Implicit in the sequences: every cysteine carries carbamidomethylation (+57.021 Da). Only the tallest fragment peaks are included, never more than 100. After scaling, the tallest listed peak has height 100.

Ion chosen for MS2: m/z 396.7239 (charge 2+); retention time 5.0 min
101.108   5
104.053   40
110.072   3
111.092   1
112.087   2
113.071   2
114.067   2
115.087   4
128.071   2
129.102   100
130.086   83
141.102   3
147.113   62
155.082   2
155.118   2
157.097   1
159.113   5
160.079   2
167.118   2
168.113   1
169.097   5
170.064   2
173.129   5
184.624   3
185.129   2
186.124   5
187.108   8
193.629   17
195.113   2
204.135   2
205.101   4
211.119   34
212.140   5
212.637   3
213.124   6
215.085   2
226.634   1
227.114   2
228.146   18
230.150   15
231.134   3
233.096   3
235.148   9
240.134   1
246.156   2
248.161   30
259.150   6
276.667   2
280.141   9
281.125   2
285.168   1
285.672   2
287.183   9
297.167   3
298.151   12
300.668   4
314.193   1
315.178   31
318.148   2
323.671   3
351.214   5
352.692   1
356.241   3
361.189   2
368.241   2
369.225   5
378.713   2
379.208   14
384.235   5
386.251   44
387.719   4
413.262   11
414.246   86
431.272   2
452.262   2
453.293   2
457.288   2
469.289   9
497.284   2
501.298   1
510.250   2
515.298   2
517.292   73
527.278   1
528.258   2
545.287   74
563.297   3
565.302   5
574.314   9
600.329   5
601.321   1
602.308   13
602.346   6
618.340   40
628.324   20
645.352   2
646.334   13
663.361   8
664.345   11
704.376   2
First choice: ARSVMTK
Match confidence: confident, 99%
Bonds covered: 5 of 6
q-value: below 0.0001
Protein: Enoyl-CoA delta isomerase 1, mitochondrial (Eci1, P42125)
Residues: 223-229
Organism: Mus musculus
Observed mass: 791.433 Da
Annotated peaks: 101.11 [immonium K]; 104.05 [immonium M]; 112.09 [immonium R-NH3]; 129.10 [y1-H2O]; 130.09 [y1-NH3]; 147.11 [y1]; 159.11 [int SV-CO]; 169.10 [int SV-H2O]; 187.11 [int SV]; 205.10 [int MT-CO]; 211.12 [b2-NH3]; 215.09 [int MT-H2O]; 228.15 [b2]; 230.15 [y2-H2O]; 231.13 [y2-NH3]; 233.10 [int MT]; 248.16 [y2]; 287.18 [a3]; 297.17 [b3-H2O]; 298.15 [b3-NH3]; 315.18 [b3]; 318.15 [int SVM]; 323.67 [b6++]; 352.69 [y6-NH3++]; 361.19 [y3-H2O]; 386.25 [a4]; 387.72 [parent-H2O++]; 414.25 [b4]; 517.29 [a5]; 527.28 [b5-H2O]; 528.26 [b5-NH3]; 545.29 [b5]; 565.30 [y5]; 618.34 [a6]; 628.32 [b6-H2O]; 646.33 [b6]; 704.38 [y6-NH3]

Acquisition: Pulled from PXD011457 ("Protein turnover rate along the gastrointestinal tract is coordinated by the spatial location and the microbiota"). The origin of the sample is Mus musculus. Sample conditions: fraction: SAX fraction pH 11. The protein sample was treated with trypsin for digestion. Frag. method: HCD.